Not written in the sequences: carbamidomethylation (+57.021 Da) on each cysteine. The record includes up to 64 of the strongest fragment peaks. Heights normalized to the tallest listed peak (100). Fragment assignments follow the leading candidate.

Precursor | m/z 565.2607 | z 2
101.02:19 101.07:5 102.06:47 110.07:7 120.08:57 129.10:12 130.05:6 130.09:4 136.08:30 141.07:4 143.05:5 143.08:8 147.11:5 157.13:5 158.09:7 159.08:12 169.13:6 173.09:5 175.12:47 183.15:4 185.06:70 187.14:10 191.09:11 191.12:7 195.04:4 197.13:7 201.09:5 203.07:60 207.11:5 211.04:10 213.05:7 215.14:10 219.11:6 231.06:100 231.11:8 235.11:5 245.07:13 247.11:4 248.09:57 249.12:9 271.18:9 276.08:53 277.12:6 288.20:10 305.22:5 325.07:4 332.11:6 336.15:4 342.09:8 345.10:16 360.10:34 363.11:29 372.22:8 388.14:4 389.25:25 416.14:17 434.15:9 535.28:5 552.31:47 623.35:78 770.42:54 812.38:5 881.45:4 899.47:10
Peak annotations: [(175.12, "y(1) +R"), (288.20, "y(2) +I"), (389.25, "y(3) +T"), (552.31, "y(4) +Y"), (623.35, "y(5) +A"), (770.42, "y(6) +F"), (899.47, "y(7) +E"), (231.06, "b(2) +DD"), (360.10, "b(3) +E"), (158.09, "y(1)-NH3"), (271.18, "y(2)-NH3"), (372.22, "y(3)-NH3"), (535.28, "y(4)-NH3"), (881.45, "y(7)-H2O"), (213.05, "b(2)-H2O"), (342.09, "b(3)-H2O"), (203.07, "a(2)"), (332.11, "a(3)"), (187.14, "TI-CO internal"), (191.12, "FA-CO internal"), (197.13, "TI-H2O internal"), (207.11, "AY-CO internal"), (215.14, "TI internal"), (219.11, "FA internal"), (235.11, "AY internal"), (245.07, "DE internal"), (249.12, "EF-CO internal"), (277.12, "EF internal"), (336.15, "AYT internal"), (102.06, "imm. E"), (120.08, "imm. F"), (136.08, "imm. Y")]
Proposed sequence: DDEFAYTIR - 99%
Molecular formula: C50H72N12O18
Monoisotopic mass: 1128.5088 Da
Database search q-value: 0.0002
Protein: Polyribonucleotide nucleotidyltransferase (pnp, Q0KCT4)
Position in protein: 420-428
Stretches of unproven order: none

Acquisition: The sample was sourced from Cupriavidus necator H16. Sample conditions: strain: Re2058/pCB113 (derived from H16); material: promoter pull-down eluate from crude protein extract; medium: mineral salts medium with canola oil and urea; treatment: promoter DNA pull-down. The enzyme used for digestion was trypsin. The spectra were recorded on Q Exactive HF. Fragment peaks have been charge-reduced to 1+ wherever their charge could be determined.